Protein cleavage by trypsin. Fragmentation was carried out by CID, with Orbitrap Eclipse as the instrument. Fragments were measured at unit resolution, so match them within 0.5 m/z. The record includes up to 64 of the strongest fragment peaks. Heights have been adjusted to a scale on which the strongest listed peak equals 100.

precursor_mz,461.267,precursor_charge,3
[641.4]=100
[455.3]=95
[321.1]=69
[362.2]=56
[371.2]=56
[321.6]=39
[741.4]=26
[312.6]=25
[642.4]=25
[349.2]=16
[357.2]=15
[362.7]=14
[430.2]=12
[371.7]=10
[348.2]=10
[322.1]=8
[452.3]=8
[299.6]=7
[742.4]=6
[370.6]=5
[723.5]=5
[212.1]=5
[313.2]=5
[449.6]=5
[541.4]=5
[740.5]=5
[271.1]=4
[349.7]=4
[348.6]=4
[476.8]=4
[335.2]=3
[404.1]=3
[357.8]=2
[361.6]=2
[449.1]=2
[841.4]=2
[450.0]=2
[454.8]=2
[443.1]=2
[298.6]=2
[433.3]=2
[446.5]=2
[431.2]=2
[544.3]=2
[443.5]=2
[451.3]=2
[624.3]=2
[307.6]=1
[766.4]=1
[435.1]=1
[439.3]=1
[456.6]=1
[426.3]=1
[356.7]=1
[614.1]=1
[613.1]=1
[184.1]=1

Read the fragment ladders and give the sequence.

The precursor appears at m/z 461.267 with charge 3+; its neutral mass is 1380.779 Da.

Start at 19.018 (water plus a proton) and follow the y series from the C-terminus:
y ion 430.2: +411.2 = an unread stretch
y ion 544.3: +114.1 = N
y ion 641.4: +97.1 = P
y ion 740.5: +99.1 = V
y ion 841.4: +100.9 = T
Step from the final y ion to the whole peptide (MH+): 540.4 = maybe H + V, after taking off the terminal +304.21; order not shown

b ions read from the N-terminal end; the starting point is a proton (1.007):
b1 404.1: +403.1 = V with the terminal +304.21
b2 541.4: +137.3 = H
b4 741.4: +200.0 = maybe A + E, or L/I + S, or T + V; order not shown

These singly charged ions give only part of the sequence: [TMTpro]-VHTVPN<gap 411.2>.

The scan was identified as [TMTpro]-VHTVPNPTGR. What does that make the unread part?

The gap of 411.2 is PTGR, calculated 411.223.
The peptide's calculated mass is 1380.780 Da.

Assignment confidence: 0.99
Fragment matches: 271.1: b(2) 2+, 321.1: y(6) 2+, 370.6: y(7) 2+, 371.7: b(4) 2+, 404.1: b(1), 430.2: y(4), 431.2: y(4) 13C, 455.3: prec-H2O 3+, 476.8: b(6) 2+, 541.4: b(2), 544.3: y(5), 641.4: y(6), 740.5: y(7), 741.4: b(4), 742.4: b(4) 13C, 841.4: y(8)